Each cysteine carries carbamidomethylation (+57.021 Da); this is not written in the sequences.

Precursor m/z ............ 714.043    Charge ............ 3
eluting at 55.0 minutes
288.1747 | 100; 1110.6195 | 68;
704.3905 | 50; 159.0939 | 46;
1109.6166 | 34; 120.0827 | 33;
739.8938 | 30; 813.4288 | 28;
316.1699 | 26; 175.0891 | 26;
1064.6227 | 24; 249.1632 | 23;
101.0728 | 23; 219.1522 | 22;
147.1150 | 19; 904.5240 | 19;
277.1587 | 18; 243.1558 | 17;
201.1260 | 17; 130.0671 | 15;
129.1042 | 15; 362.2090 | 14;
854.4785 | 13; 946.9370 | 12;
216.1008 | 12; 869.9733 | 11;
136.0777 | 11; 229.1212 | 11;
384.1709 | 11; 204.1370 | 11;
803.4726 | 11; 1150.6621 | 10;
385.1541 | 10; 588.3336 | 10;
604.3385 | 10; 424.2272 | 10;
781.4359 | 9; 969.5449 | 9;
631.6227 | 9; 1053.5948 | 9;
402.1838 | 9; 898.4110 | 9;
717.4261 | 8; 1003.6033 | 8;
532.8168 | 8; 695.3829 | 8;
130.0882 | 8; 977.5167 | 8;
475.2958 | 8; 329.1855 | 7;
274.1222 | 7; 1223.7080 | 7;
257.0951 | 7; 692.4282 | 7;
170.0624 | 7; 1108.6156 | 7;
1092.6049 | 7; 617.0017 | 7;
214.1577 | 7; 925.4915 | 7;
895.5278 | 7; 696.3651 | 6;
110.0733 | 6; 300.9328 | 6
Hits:
  WSQLFGNDQPIHIEIGTGK (99%)
PTMs: none
Elemental formula: C97H146N26O29
Monoisotopic mass: 2139.0749 Da
Bonds covered: 13 of 18
Protein: tRNA (guanine-N(7)-)-methyltransferase (trmB, A0A1D2L712)
Protein positions: 31-49
Observed mass: 2139.107 Da
Order taken from the database: G6-Q9, P10-I11, G16-T17
What each peak is: 159.0939 (Imm-W); 120.0827 (Imm-F); 739.8938 (y14++); 813.4288 (y15++); 1064.6227 (y10+); 101.0728 (Imm-Q); 147.1150 (y1+); 129.1042 (y1-H2O+); 362.2090 (y4+); 854.4785 (y8+); 216.1008 (GTG internal); 869.9733 (y16++); 384.1709 (b3-H2O+); 204.1370 (y2+); 385.1541 (b3-NH3+); 588.3336 (y11-NH3++); 604.3385 (y6+); 402.1838 (b3+); 717.4261 (y7+); 532.8168 (y10++); 130.0882 (y1-NH3+); 977.5167 (y18++); 475.2958 (y5+); 329.1855 (SQL internal); 274.1222 (b2+); 925.4915 (y17-NH3++); 110.0733 (Imm-H)

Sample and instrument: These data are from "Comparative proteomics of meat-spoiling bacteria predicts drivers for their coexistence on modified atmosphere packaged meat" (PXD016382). The sample: material: bacterial cells; medium: meat simulation medium; time: exponential growth phase. Digest: trypsin. Spectra were recorded on Q Exactive HF-X using HCD fragmentation.